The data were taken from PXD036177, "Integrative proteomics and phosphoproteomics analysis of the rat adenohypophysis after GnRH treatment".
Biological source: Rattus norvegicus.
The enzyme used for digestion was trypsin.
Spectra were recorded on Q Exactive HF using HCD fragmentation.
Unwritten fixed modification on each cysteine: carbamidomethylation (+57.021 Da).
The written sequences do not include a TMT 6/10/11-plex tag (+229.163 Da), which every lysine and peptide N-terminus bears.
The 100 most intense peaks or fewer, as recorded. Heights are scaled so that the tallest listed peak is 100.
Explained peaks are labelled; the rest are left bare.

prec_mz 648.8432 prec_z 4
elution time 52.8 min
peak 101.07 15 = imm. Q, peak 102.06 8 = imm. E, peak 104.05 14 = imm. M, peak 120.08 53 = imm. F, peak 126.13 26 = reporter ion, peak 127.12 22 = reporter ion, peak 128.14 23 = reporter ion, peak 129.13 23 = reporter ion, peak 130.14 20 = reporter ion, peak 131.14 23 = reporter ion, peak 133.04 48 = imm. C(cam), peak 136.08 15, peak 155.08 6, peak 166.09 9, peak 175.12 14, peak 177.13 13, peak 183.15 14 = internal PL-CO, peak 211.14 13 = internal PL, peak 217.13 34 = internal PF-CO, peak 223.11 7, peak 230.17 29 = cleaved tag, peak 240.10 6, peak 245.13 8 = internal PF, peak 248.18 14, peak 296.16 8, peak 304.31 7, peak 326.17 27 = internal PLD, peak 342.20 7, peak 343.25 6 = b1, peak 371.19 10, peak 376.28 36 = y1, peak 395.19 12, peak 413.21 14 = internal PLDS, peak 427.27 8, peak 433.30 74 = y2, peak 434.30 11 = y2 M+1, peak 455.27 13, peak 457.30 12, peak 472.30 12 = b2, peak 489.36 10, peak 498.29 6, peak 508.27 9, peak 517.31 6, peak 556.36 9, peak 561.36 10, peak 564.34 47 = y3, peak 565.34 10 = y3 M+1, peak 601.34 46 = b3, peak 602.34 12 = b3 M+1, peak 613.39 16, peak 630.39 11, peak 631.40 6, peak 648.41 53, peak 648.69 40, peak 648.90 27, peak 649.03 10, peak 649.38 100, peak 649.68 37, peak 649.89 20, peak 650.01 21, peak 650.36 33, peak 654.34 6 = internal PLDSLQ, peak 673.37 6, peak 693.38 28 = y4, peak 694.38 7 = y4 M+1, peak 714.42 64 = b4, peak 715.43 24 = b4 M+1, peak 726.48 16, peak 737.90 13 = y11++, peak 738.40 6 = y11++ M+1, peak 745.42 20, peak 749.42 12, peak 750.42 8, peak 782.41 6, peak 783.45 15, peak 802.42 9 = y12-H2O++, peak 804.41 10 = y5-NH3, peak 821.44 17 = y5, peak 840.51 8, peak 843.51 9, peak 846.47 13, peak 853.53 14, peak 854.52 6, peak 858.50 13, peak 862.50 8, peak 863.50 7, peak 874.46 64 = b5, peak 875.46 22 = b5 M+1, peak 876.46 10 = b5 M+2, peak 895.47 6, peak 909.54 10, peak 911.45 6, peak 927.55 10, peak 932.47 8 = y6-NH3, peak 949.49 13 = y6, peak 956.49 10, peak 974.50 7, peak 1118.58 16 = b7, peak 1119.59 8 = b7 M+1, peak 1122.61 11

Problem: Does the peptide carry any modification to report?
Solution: None.

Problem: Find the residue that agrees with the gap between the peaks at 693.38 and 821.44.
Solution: Measured gap 128.06 versus residue mass 128.06: a match to glutamine (Q).

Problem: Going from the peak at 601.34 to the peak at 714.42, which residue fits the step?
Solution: The gap is 113.08, which matches leucine or isoleucine (L/I), residue mass 113.08.

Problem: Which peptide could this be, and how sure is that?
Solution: {"LEELCPFPLDSLQQEMGK": "very strong, 99%"}
Further peaks fit a co-eluting peptide: GIGTDEATIIDIITQR/3 at m/z 649.03, with y1 175.12, b3 457.30, y4 517.31, b5 673.37, y6 745.42, y7 858.50, b8 974.50